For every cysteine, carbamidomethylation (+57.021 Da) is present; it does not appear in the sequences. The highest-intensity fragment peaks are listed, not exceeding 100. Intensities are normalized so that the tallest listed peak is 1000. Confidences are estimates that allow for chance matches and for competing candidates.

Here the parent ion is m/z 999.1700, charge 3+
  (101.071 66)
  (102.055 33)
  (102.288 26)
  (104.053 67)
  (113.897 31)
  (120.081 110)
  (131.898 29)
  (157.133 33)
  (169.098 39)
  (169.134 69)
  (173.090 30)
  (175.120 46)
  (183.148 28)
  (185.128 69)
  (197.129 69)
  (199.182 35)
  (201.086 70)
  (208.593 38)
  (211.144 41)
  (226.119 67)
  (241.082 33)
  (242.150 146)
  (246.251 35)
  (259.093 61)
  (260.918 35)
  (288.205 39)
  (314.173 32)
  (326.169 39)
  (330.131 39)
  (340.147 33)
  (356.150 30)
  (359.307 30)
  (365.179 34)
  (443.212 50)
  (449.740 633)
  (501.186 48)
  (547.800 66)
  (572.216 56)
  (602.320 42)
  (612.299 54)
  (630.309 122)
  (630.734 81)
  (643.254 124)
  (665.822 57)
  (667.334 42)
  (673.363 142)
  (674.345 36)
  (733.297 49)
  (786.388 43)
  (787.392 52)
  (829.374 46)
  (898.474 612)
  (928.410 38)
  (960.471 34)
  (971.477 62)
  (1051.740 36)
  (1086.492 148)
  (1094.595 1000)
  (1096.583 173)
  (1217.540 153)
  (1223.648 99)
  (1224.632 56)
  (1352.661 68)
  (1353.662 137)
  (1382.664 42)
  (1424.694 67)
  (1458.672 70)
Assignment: LLGSDGSPLMDMLQLAEEPVPQAGQELR isolated at M+1 [0.90]
Modifications: none; Elemental formula: C128H212N34O44S2; Calculated mass: 2993.4838 Da; Matched intensity: 74%; From protein: Nicotinate phosphoribosyltransferase (NAPRT, Q6XQN6); Species: Homo sapiens; Residues whose order the peaks leave open: L1-S7, P8-M10, L13-Q14, L15-A16, P19-V20, P21-Q22, G24-E26
Ion assignments:
- 101.071: imm(Q)
- 102.055: imm(E)
- 104.053: imm(M)
- 157.133: int(LA-CO)
- 169.134: int(PV-CO)
- 175.120: y1
- 183.148: int(PL-CO)
- 185.128: int(LA)
- 197.129: int(PV)
- 199.182: a2
- 201.086: int(AE)
- 211.144: int(PL)
- 226.119: int(PQ)
- 241.082: int(EE-H2O)
- 242.150: int(LQ)
- 259.093: int(EE)
- 288.205: y2
- 314.173: int(LAE)
- 326.169: int(EPV)
- 330.131: int(AEE)
- 443.212: int(LAEE)
- 449.740: y8²⁺
- 547.800: y10²⁺
- 602.320: y5
- 612.299: b7-H2O
- 630.309: b7
- 673.363: y6
- 898.474: y8
- 971.477: b10
- 1086.492: b11
- 1094.595: y10
- 1217.540: b12
- 1223.648: y11
- 1352.661: y12
- 1353.662: y12 isotope
- 1458.672: b14

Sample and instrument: Sample origin: Homo sapiens. Sample details: material: formalin-fixed paraffin-embedded tumor tissue; clinical group: diffuse large B-cell lymphoma; mixed: patient tumor and super-SILAC cell line standard; extract: tryptic peptides, strong anion exchange fractionation. Peptides were generated by digestion with trypsin. Fragmented by HCD.